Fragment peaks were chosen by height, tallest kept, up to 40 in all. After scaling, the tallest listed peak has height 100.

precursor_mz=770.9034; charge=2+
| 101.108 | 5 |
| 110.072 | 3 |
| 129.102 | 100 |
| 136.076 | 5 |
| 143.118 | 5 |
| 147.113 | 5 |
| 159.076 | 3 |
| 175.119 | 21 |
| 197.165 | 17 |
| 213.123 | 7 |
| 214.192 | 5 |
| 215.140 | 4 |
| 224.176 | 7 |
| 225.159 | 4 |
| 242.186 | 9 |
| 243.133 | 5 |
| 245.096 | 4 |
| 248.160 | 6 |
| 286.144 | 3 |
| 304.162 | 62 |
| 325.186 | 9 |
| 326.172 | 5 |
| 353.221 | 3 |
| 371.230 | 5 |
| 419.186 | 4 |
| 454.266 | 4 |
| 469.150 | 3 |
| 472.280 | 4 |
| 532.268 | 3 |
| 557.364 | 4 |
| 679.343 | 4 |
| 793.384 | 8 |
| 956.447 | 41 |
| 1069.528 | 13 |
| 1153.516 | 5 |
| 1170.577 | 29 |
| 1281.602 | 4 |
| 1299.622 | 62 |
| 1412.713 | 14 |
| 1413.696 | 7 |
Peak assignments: 175.119 (y1 +R) | 304.162 (y2 +E) | 419.186 (y3 +D) | 532.268 (y4 +I) | 679.343 (y5 +F) | 793.384 (y6 +N) | 956.447 (y7 +Y) | 1069.528 (y8 +I) | 1170.577 (y9 +T) | 1299.622 (y10 +E) | 1412.713 (y11 +I) | 242.186 (b2 +KI) | 371.230 (b3 +E) | 472.280 (b4 +T) | 1281.602 (y10-H2O) | 224.176 (b2-H2O) | 225.159 (b2-NH3) | 353.221 (b3-H2O) | 454.266 (b4-H2O) | 101.108 (a1) | 214.192 (a2) | 215.140 (internal-TI) | 243.133 (internal-IE) | 136.076 (immonium Y)
Rank 1: KIETIYNFIDER (secure)
Modifications: none | Chemical formula: C70H109N17O22 | Intensity explained: 64% | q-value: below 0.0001 | Protein: N-acetyl-alpha-D-glucosaminyl L-malate synthase (bshA, P42982) | Protein positions: 168-179 | Taxon: Bacillus subtilis

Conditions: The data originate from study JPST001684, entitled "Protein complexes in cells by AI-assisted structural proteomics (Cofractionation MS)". Source species: Bacillus subtilis subsp. subtilis str. 168. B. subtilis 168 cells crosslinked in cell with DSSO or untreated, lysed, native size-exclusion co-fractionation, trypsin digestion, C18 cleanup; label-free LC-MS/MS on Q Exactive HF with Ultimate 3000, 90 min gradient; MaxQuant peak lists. Sample details: strain: 168. The peptides result from digestion with trypsin.